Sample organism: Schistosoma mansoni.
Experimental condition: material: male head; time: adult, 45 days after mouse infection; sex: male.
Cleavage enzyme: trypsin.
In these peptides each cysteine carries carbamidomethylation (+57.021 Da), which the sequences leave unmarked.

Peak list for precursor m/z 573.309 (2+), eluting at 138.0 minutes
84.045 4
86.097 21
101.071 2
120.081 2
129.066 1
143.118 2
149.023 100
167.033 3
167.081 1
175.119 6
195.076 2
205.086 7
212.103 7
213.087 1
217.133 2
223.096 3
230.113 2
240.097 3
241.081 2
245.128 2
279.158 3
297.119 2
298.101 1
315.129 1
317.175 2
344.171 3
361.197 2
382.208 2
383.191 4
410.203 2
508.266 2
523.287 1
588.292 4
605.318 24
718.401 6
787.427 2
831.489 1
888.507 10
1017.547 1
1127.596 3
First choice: QEGLLPFWR [low]; QEGILPFWR [low]
Mass alone cannot separate the I and L versions.
Measured neutral mass: 1144.603 Da
Assignments (first sequence):
y1	175.119
y2	361.197
y3	508.266
y4	605.318
y5	718.401
y6	831.489
y7	888.507
y8	1017.547
b3	315.129
y2-17	344.171
y4-17	588.292
b2-18	240.097
b2-17	241.081
b3-18	297.119
b3-17	298.101
b4-18	410.203
b5-18	523.287
a1	101.071
a2	230.113
immonium E-18	84.045
immonium L/I	86.097
immonium F	120.081